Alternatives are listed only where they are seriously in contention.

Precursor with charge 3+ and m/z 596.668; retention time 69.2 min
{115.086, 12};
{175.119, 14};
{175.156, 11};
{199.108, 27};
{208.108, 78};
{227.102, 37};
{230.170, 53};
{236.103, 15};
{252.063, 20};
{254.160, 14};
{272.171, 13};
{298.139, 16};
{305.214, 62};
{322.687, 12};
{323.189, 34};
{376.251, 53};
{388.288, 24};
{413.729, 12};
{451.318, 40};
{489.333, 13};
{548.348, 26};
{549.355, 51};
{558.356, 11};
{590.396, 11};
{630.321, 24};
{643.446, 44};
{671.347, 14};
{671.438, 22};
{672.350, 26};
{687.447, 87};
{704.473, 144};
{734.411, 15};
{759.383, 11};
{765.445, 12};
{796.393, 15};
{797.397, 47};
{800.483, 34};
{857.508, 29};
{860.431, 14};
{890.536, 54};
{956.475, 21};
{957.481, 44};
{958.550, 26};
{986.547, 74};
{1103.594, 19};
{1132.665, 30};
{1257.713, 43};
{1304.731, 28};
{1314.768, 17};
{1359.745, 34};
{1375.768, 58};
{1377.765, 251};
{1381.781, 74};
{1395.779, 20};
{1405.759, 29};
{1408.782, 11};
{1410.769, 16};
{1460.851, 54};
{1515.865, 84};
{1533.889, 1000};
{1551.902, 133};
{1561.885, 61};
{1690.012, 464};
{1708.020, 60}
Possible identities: {"[TMTpro]-AIS[Phospho]LEGEPRK[TMTpro]": "confident"}
Elemental formula: C63[13C]14H133N16[15N]4O25P; Monoisotopic mass: 1786.9839 Da; Intensity explained: 17%; Protein: Disks large homolog 2 (Dlg2, Q63622); Residues: 412-421; Species: Rattus norvegicus; Precursor neutral mass: 1786.982 Da; Residues the ladder does not order: L4-E5, G6-E7, P8-R9
Peaks accounted for:
ion	m/z
whole tag	305.214
b1	376.251
y1	451.318
b2	489.333
b3-H3PO4	558.356
y2-NH3	590.396
b4-H3PO4	671.438
y3-NH3	687.447
y3	704.473
b5-H3PO4	800.483
b6-H3PO4	857.508
y5	890.536
b7-H3PO4	986.547
y7	1132.665
y9-H3PO4	1314.768

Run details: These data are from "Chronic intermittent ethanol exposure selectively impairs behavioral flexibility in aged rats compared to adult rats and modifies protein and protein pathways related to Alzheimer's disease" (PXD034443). Sample source (organism): Rattus norvegicus. Sample details: material: hippocampus; time: young adult (8 weeks old at start); extract: phosphopeptide enrichment; tmt mix: ethanol gavage and water gavage rats; fraction: 3. The digest was prepared with trypsin. These spectra were measured on Q Exactive HF.